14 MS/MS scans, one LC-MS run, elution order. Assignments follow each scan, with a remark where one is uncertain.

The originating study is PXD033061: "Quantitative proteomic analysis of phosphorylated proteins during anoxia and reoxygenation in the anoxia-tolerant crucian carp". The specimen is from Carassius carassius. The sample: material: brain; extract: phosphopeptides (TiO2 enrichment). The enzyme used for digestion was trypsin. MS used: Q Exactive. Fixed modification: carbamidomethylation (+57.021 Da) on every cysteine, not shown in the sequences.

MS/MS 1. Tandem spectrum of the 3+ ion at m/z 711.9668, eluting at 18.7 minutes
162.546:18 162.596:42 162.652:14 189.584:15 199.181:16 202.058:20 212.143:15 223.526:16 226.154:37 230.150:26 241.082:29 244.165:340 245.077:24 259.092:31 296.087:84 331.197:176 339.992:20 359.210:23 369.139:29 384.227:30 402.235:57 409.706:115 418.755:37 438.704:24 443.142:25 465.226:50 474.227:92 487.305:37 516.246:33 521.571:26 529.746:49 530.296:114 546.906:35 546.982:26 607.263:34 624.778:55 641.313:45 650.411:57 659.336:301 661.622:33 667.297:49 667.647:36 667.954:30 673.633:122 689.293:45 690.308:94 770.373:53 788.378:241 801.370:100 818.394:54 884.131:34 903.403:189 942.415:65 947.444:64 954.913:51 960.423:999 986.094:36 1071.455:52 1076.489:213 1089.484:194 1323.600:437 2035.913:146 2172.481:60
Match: KTKFDS[+79.9663]EEEGDEEQASPK - 90% / KT[+79.9663]KFDSEEEGDEEQASPK - 5%
The doubt is over which residue is modified.
Error: -0.1 ppm; Measured neutral mass: 2132.879 Da; Order not shown by the fragments: K1-T2, K3-E9, P17-K18
Labelled peaks under the best match:
162.546 18 ?
162.596 42 ?
162.652 14 ?
189.584 15 ?
199.181 16 ?
202.058 20 ?
212.143 15 ?
223.526 16 ?
226.154 37 y2-H2O+
230.150 26 b2+
241.082 29 internal-EE-H2O
244.165 340 y2+
245.077 24 internal-DE
259.092 31 internal-EE
296.087 84 ?
331.197 176 y3+
339.992 20 ?
359.210 23 ?
369.139 29 ?
384.227 30 y4-H2O+
402.235 57 y4+
409.706 115 b7-H3PO4++
418.755 37 ?
438.704 24 ?
443.142 25 ?
465.226 50 ?
474.227 92 b8-H3PO4++
487.305 37 b4-H2O+
516.246 33 ?
521.571 26 ?
529.746 49 ?
530.296 114 y5+
546.906 35 ?
546.982 26 ?
607.263 34 ?
624.778 55 b11-H3PO4++
641.313 45 ?
650.411 57 ?
659.336 301 y6+
661.622 33 ?
667.297 49 ?
667.647 36 ?
667.954 30 ?
673.633 122 ?
689.293 45 b12-H3PO4++
690.308 94 ?
770.373 53 y7-H2O+
788.378 241 y7+
801.370 100 ?
818.394 54 ?
884.131 34 ?
903.403 189 y8+
942.415 65 y9-H2O+
947.444 64 b8-H3PO4+
954.913 51 ?
960.423 999 y9+
986.094 36 ?
1071.455 52 y10-H2O+
1076.489 213 b9-H3PO4+
1089.484 194 ?
1323.600 437 ?
2035.913 146 ?
2172.481 60 ?

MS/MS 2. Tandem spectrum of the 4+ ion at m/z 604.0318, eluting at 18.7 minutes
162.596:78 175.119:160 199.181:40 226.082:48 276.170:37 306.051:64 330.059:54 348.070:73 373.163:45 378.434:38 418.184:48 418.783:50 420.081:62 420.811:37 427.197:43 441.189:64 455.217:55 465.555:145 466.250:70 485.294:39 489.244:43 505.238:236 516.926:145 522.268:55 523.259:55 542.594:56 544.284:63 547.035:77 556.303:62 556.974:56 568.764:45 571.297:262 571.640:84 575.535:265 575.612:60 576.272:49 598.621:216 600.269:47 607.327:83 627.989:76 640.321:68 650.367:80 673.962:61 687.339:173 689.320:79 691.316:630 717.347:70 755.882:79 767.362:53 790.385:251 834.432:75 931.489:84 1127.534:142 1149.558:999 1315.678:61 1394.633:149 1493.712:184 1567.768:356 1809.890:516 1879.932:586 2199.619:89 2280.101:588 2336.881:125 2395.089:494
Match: QTS[+79.9663]HPSKGHCDESRPELVLR - 45% / QT[+79.9663]SHPSKGHCDESRPELVLR - 35% / QTSHPS[+79.9663]KGHCDESRPELVLR - 10%
The doubt is over which residue is modified.
Measured neutral mass: 2412.098 Da
Labelled peaks under the best match:
162.596 78 ?
175.119 160 y1+
199.181 40 ?
226.082 48 ?
276.170 37 ?
306.051 64 ?
330.059 54 ?
348.070 73 ?
373.163 45 ?
378.434 38 ?
418.184 48 ?
418.783 50 ?
420.081 62 ?
420.811 37 ?
427.197 43 ?
441.189 64 ?
455.217 55 ?
465.555 145 ?
466.250 70 ?
485.294 39 y8++
489.244 43 ?
505.238 236 ?
516.926 145 ?
522.268 55 ?
523.259 55 y13+++
542.594 56 ?
544.284 63 ?
547.035 77 ?
556.303 62 ?
556.974 56 ?
568.764 45 ?
571.297 262 ?
571.640 84 ?
575.535 265 ?
575.612 60 ?
576.272 49 ?
598.621 216 ?
600.269 47 ?
607.327 83 y10++
627.989 76 ?
640.321 68 ?
650.367 80 ?
673.962 61 ?
687.339 173 y11++
689.320 79 ?
691.316 630 ?
717.347 70 ?
755.882 79 y12++
767.362 53 ?
790.385 251 ?
834.432 75 ?
931.489 84 ?
1127.534 142 ?
1149.558 999 ?
1315.678 61 ?
1394.633 149 ?
1493.712 184 y12-NH3+
1567.768 356 y13+
1809.890 516 ?
1879.932 586 y16+
2199.619 89 ?
2280.101 588 ?
2336.881 125 ?
2395.089 494 ?

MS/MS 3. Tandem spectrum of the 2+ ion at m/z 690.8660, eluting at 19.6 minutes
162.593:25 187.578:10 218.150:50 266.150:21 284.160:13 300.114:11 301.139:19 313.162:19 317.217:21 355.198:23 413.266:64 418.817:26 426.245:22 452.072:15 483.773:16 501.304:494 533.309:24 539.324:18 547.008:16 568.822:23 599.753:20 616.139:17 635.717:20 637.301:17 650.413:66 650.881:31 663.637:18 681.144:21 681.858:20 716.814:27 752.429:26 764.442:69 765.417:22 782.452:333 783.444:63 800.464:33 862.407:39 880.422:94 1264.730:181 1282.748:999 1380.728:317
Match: RSS[+79.9663]IIKDPSVAK - 60% / RS[+79.9663]SIIKDPSVAK - 40%
The doubt is over which residue is modified.
Measured neutral mass: 1379.717 Da
Labelled peaks under the best match:
162.593 25 ?
187.578 10 ?
218.150 50 y2+
266.150 21 internal-PSV-H2O
284.160 13 internal-PSV
300.114 11 ?
301.139 19 ?
313.162 19 b3-H3PO4+
317.217 21 y3+
355.198 23 internal-PSVA
413.266 64 ?
418.817 26 ?
426.245 22 b4-H3PO4+
452.072 15 ?
483.773 16 b9-H3PO4++
501.304 494 y5+
533.309 24 b10-H3PO4++
539.324 18 b5-H3PO4+
547.008 16 ?
568.822 23 b11-H3PO4++
599.753 20 ?
616.139 17 ?
635.717 20 ?
637.301 17 b5+
650.413 66 ?
650.881 31 ?
663.637 18 ?
681.144 21 ?
681.858 20 precursor-H2O++
716.814 27 ?
752.429 26 ?
764.442 69 ?
765.417 22 ?
782.452 333 b7-H3PO4+
783.444 63 ?
800.464 33 ?
862.407 39 b7-H2O+
880.422 94 b7+
1264.730 181 ?
1282.748 999 ?
1380.728 317 precursor+

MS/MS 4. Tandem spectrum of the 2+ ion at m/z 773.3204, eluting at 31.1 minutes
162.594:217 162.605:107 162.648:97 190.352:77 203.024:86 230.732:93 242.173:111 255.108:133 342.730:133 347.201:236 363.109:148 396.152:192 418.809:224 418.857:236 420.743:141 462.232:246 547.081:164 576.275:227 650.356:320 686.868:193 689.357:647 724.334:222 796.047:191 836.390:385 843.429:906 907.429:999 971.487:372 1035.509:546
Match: TGS[+79.9663]NAQAM[+15.9949]LNDTAR - 60% / T[+79.9663]GSNAQAM[+15.9949]LNDTAR - 35%
The doubt is over which residue is modified.
Measured neutral mass: 1544.626 Da
Labelled peaks under the best match:
162.594 217 ?
162.605 107 ?
162.648 97 ?
190.352 77 ?
203.024 86 ?
230.732 93 ?
242.173 111 ?
255.108 133 ?
342.730 133 ?
347.201 236 y3+
363.109 148 ?
396.152 192 ?
418.809 224 ?
418.857 236 ?
420.743 141 ?
462.232 246 y4+
547.081 164 ?
576.275 227 y5+
650.356 320 ?
686.868 193 ?
689.357 647 y6+
724.334 222 precursor-H3PO4++
796.047 191 ?
836.390 385 y7+
843.429 906 y8-CH4SO+
907.429 999 y8+
971.487 372 y9-CH4SO+
1035.509 546 y9+

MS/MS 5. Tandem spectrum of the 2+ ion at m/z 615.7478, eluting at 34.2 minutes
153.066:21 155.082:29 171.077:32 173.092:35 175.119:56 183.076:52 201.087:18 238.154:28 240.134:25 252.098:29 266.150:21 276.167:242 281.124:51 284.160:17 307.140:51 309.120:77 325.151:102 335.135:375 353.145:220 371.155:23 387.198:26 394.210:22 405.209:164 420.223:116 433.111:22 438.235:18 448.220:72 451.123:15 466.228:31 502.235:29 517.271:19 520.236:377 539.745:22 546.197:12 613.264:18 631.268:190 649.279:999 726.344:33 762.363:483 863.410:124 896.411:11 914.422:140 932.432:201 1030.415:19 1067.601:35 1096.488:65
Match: EAS[+79.9663]TLEDETR - 99%
Error: -0.2 ppm; Measured neutral mass: 1229.481 Da; Order not shown by the fragments: E1-A2
Labelled peaks:
153.066 21 ?
155.082 29 ?
171.077 32 ?
173.092 35 a2+
175.119 56 y1+
183.076 52 b2-H2O+
201.087 18 b2+
238.154 28 ?
240.134 25 ?
252.098 29 ?
266.150 21 ?
276.167 242 y2+
281.124 51 ?
284.160 17 ?
307.140 51 ?
309.120 77 ?
325.151 102 ?
335.135 375 ?
353.145 220 ?
371.155 23 b4-H3PO4+
387.198 26 y3-H2O+
394.210 22 ?
405.209 164 y3+
420.223 116 ?
433.111 22 ?
438.235 18 ?
448.220 72 ?
451.123 15 b4-H2O+
466.228 31 ?
502.235 29 ?
517.271 19 ?
520.236 377 y4+
539.745 22 ?
546.197 12 ?
613.264 18 ?
631.268 190 y5-H2O+
649.279 999 y5+
726.344 33 ?
762.363 483 y6+
863.410 124 y7+
896.411 11 ?
914.422 140 ?
932.432 201 y8-H3PO4+
1030.415 19 y8+
1067.601 35 ?
1096.488 65 ?

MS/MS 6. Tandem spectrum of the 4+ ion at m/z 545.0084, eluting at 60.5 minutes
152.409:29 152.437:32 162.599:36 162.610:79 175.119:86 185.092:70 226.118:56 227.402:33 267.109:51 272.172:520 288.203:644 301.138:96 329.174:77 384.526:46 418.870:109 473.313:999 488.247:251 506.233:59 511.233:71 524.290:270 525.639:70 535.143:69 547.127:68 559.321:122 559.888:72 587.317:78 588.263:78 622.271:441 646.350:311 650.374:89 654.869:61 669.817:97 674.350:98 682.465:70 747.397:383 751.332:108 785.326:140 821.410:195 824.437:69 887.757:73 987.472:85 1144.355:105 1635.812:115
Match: DKGESAYAQYDKFSVSEPR - 90%
Error: -1.3 ppm; Measured neutral mass: 2176.004 Da; Order not shown by the fragments: D1-A6, A8-K12, S16-E17
Labelled peaks:
152.409 29 ?
152.437 32 ?
162.599 36 ?
162.610 79 ?
175.119 86 y1+
185.092 70 ?
226.118 56 b2-H2O+
227.402 33 ?
267.109 51 ?
272.172 520 y2+
288.203 644 ?
301.138 96 ?
329.174 77 ?
384.526 46 ?
418.870 109 ?
473.313 999 ?
488.247 251 y4+
506.233 59 ?
511.233 71 ?
524.290 270 ?
525.639 70 ?
535.143 69 ?
547.127 68 ?
559.321 122 ?
559.888 72 ?
587.317 78 y5+
588.263 78 b6+
622.271 441 ?
646.350 311 ?
650.374 89 ?
654.869 61 ?
669.817 97 y11-NH3++
674.350 98 y6+
682.465 70 ?
747.397 383 ?
751.332 108 b7+
785.326 140 ?
821.410 195 y7+
824.437 69 ?
887.757 73 ?
987.472 85 ?
1144.355 105 ?
1635.812 115 ?

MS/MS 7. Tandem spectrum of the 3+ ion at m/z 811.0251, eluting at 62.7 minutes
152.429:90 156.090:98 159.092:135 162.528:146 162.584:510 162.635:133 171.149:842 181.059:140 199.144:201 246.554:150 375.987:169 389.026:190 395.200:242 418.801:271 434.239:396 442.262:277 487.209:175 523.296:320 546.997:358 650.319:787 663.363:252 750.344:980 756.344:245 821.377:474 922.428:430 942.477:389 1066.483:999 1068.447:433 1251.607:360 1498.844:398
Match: KIAELEEEQS[+79.9663]QGSTANSDWTK - 90%
Error: -2.2 ppm; Measured neutral mass: 2430.053 Da; Order not shown by the fragments: K1-E4, L5-E8, Q9-Q11, G12-S13, N16-D18, W19-K21
Labelled peaks:
152.429 90 ?
156.090 98 ?
159.092 135 imm W
162.528 146 ?
162.584 510 ?
162.635 133 ?
171.149 842 ?
181.059 140 ?
199.144 201 ?
246.554 150 ?
375.987 169 ?
389.026 190 ?
395.200 242 ?
418.801 271 ?
434.239 396 y3+
442.262 277 b4+
487.209 175 ?
523.296 320 ?
546.997 358 ?
650.319 787 ?
663.363 252 ?
750.344 980 y6+
756.344 245 ?
821.377 474 y7+
922.428 430 y8+
942.477 389 b8+
1066.483 999 y10+
1068.447 433 ?
1251.607 360 ?
1498.844 398 ?

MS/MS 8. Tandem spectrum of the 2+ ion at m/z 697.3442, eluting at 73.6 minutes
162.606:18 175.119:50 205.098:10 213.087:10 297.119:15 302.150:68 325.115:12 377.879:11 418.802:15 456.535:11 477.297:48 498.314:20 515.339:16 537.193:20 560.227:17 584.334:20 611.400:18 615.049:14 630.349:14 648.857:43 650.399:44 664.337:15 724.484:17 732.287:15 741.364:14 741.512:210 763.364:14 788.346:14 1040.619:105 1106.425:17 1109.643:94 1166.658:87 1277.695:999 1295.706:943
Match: EGS[+79.9663]SPDLLALRR - 90% / EGSS[+79.9663]PDLLALRR - 10%
The doubt is over which residue is modified.
Error: -1.7 ppm; Measured neutral mass: 1392.674 Da; Order not shown by the fragments: E1-S3, P5-D6, A9-R11
Labelled peaks under the best match:
162.606 18 ?
175.119 50 y1+
205.098 10 ?
213.087 10 ?
297.119 15 ?
302.150 68 ?
325.115 12 ?
377.879 11 ?
418.802 15 ?
456.535 11 ?
477.297 48 y8++
498.314 20 y4-NH3+
515.339 16 y4+
537.193 20 ?
560.227 17 ?
584.334 20 ?
611.400 18 y5-NH3+
615.049 14 ?
630.349 14 ?
648.857 43 ?
650.399 44 ?
664.337 15 ?
724.484 17 y6-NH3+
732.287 15 ?
741.364 14 ?
741.512 210 y6+
763.364 14 ?
788.346 14 ?
1040.619 105 y9+
1106.425 17 ?
1109.643 94 y10-H3PO4+
1166.658 87 y11-H3PO4+
1277.695 999 ?
1295.706 943 ?

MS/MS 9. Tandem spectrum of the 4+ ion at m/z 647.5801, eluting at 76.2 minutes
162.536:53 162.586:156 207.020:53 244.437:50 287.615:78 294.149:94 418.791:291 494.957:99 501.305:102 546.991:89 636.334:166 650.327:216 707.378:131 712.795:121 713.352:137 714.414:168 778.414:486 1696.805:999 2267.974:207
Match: TKEQASHLGGAVMSGAGNIAAATGLM[+15.9949]K - 60% / anything else - 40%
Measured neutral mass: 2586.291 Da
Labelled peaks:
162.536 53 ?
162.586 156 ?
207.020 53 ?
244.437 50 ?
287.615 78 ?
294.149 94 y2+
418.791 291 ?
494.957 99 ?
501.305 102 y5-CH4SO+
546.991 89 ?
636.334 166 y6+
650.327 216 ?
707.378 131 y7+
712.795 121 ?
713.352 137 ?
714.414 168 y8-CH4SO+
778.414 486 y8+
1696.805 999 b18+
2267.974 207 ?

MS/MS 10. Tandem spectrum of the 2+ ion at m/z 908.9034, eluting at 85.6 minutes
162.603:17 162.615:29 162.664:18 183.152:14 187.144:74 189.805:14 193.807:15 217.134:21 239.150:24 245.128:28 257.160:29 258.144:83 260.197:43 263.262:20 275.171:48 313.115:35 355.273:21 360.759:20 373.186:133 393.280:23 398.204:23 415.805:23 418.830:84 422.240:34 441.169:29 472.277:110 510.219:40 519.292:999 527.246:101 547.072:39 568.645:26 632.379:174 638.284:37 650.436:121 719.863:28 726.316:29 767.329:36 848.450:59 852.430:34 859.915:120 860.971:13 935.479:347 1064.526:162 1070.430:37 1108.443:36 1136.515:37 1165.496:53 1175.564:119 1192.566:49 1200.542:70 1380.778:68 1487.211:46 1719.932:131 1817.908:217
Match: TIS[+79.9663]NEQESSELPFQK - 65% / T[+79.9663]ISNEQESSELPFQK - 35%
The doubt is over which residue is modified.
Measured neutral mass: 1815.792 Da
Labelled peaks under the best match:
162.603 17 ?
162.615 29 ?
162.664 18 ?
183.152 14 ?
187.144 74 a2+
189.805 14 ?
193.807 15 ?
217.134 21 internal-PF-CO
239.150 24 ?
245.128 28 internal-PF
257.160 29 y2-H2O+
258.144 83 y2-NH3+
260.197 43 ?
263.262 20 ?
275.171 48 y2+
313.115 35 ?
355.273 21 ?
360.759 20 ?
373.186 133 internal-PFQ
393.280 23 ?
398.204 23 b4-H3PO4+
415.805 23 ?
418.830 84 ?
422.240 34 y3+
441.169 29 ?
472.277 110 ?
510.219 40 ?
519.292 999 y4+
527.246 101 b5-H3PO4+
547.072 39 ?
568.645 26 ?
632.379 174 y5+
638.284 37 ?
650.436 121 ?
719.863 28 ?
726.316 29 ?
767.329 36 ?
848.450 59 y7+
852.430 34 ?
859.915 120 precursor-H3PO4++
860.971 13 ?
935.479 347 y8+
1064.526 162 y9+
1070.430 37 ?
1108.443 36 ?
1136.515 37 ?
1165.496 53 ?
1175.564 119 y10-NH3+
1192.566 49 ?
1200.542 70 b11-H3PO4+
1380.778 68 ?
1487.211 46 ?
1719.932 131 ?
1817.908 217 ?

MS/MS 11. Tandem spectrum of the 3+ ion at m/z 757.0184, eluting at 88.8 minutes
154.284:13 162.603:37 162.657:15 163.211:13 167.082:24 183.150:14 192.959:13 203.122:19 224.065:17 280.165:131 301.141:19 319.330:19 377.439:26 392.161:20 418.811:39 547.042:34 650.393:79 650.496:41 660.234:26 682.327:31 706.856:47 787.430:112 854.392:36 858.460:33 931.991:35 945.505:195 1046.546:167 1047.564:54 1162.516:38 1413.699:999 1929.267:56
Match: DGS[+79.9663]PLMVTENVTSATTTHVTK - 85% / DGSPLMVT[+79.9663]ENVTSATTTHVTK - 5%
The doubt is over which residue is modified.
Error: -0.5 ppm; Measured neutral mass: 2268.033 Da; Order not shown by the fragments: D1-V11, T15-K21
Labelled peaks under the best match:
154.284 13 ?
162.603 37 ?
162.657 15 ?
163.211 13 ?
167.082 24 ?
183.150 14 ?
192.959 13 ?
203.122 19 ?
224.065 17 ?
280.165 131 ?
301.141 19 ?
319.330 19 ?
377.439 26 ?
392.161 20 ?
418.811 39 ?
547.042 34 ?
650.393 79 ?
650.496 41 ?
660.234 26 ?
682.327 31 b7-H3PO4+
706.856 47 ?
787.430 112 y7+
854.392 36 ?
858.460 33 y8+
931.991 35 ?
945.505 195 y9+
1046.546 167 y10+
1047.564 54 ?
1162.516 38 ?
1413.699 999 ?
1929.267 56 ?

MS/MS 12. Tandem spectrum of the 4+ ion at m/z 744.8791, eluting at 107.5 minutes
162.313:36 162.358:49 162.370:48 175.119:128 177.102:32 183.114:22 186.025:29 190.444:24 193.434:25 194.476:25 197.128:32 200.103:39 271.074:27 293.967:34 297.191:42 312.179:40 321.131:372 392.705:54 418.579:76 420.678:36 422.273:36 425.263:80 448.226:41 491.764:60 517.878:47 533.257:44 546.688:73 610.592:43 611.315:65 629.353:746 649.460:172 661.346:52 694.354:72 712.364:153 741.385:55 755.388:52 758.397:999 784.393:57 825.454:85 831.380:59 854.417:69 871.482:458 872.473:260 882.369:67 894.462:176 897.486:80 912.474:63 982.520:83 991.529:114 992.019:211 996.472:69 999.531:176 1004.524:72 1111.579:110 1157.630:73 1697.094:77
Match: VKGS[+79.9663]QSNTLPAKGQETLSAQLEGFLHR - 40% / VKGSQS[+79.9663]NTLPAKGQETLSAQLEGFLHR - 35% / VKGSQSNT[+79.9663]LPAKGQETLSAQLEGFLHR - 15%
The doubt is over which residue is modified.
Measured neutral mass: 2975.487 Da
Labelled peaks under the best match:
162.313 36 ?
162.358 49 ?
162.370 48 ?
175.119 128 y1+
177.102 32 ?
183.114 22 ?
186.025 29 ?
190.444 24 ?
193.434 25 ?
194.476 25 ?
197.128 32 ?
200.103 39 internal-AQ
271.074 27 ?
293.967 34 ?
297.191 42 internal-PAK
312.179 40 y2+
321.131 372 ?
392.705 54 b8-H3PO4++
418.579 76 ?
420.678 36 ?
422.273 36 ?
425.263 80 y3+
448.226 41 ?
491.764 60 y8-NH3++
517.878 47 ?
533.257 44 ?
546.688 73 ?
610.592 43 ?
611.315 65 internal-PAKGQE
629.353 746 y5+
649.460 172 ?
661.346 52 ?
694.354 72 ?
712.364 153 ?
741.385 55 ?
755.388 52 ?
758.397 999 y6+
784.393 57 b8-H3PO4+
825.454 85 ?
831.380 59 ?
854.417 69 ?
871.482 458 y7+
872.473 260 ?
882.369 67 b8+
894.462 176 ?
897.486 80 b9-H3PO4+
912.474 63 ?
982.520 83 y8-NH3+
991.529 114 y18++
992.019 211 ?
996.472 69 ?
999.531 176 y8+
1004.524 72 b20-H3PO4++
1111.579 110 ?
1157.630 73 ?
1697.094 77 ?

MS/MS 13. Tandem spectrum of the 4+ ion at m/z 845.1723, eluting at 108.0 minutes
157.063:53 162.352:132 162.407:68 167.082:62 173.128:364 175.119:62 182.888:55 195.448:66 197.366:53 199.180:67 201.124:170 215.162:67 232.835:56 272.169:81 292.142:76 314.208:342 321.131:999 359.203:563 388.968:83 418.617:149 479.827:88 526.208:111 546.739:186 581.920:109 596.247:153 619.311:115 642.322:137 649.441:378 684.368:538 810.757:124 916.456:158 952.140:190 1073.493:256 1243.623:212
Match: SLILTSTS[+79.9663]PTLPRPHSPLPGHIGSS[+79.9663]PLDSPR - 15% / SLILTSTSPTLPRPHS[+79.9663]PLPGHIGSS[+79.9663]PLDSPR - 15% / anything else - 70%
The doubt is over which residue is modified.
Measured neutral mass: 3376.660 Da
Labelled peaks under the best match:
157.063 53 ?
162.352 132 ?
162.407 68 ?
167.082 62 ?
173.128 364 a2+
175.119 62 y1+
182.888 55 ?
195.448 66 ?
197.366 53 ?
199.180 67 ?
201.124 170 b2+
215.162 67 ?
232.835 56 ?
272.169 81 y2+
292.142 76 internal-PGH
314.208 342 b3+
321.131 999 ?
359.203 563 y3+
388.968 83 ?
418.617 149 ?
479.827 88 ?
526.208 111 ?
546.739 186 ?
581.920 109 ?
596.247 153 ?
619.311 115 ?
642.322 137 ?
649.441 378 ?
684.368 538 y6+
810.757 124 ?
916.456 158 ?
952.140 190 ?
1073.493 256 ?
1243.623 212 ?

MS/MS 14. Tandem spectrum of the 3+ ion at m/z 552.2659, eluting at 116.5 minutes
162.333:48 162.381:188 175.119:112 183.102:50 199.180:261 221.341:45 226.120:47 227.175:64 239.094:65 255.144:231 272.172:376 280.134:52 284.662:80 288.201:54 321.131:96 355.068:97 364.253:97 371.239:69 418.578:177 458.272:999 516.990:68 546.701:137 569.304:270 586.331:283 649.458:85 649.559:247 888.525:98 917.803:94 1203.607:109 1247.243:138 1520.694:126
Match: ILNDLS[+79.9663]FDAQSVPR - 90%
Error: -0.3 ppm; Measured neutral mass: 1653.776 Da; Order not shown by the fragments: N3-A9
Labelled peaks:
162.333 48 ?
162.381 188 ?
175.119 112 y1+
183.102 50 ?
199.180 261 a2+
221.341 45 ?
226.120 47 ?
227.175 64 b2+
239.094 65 ?
255.144 231 y2-NH3+
272.172 376 y2+
280.134 52 ?
284.662 80 y5-H2O++
288.201 54 ?
321.131 96 ?
355.068 97 ?
364.253 97 ?
371.239 69 y3+
418.578 177 ?
458.272 999 y4+
516.990 68 ?
546.701 137 ?
569.304 270 y5-NH3+
586.331 283 y5+
649.458 85 ?
649.559 247 ?
888.525 98 ?
917.803 94 ?
1203.607 109 ?
1247.243 138 ?
1520.694 126 ?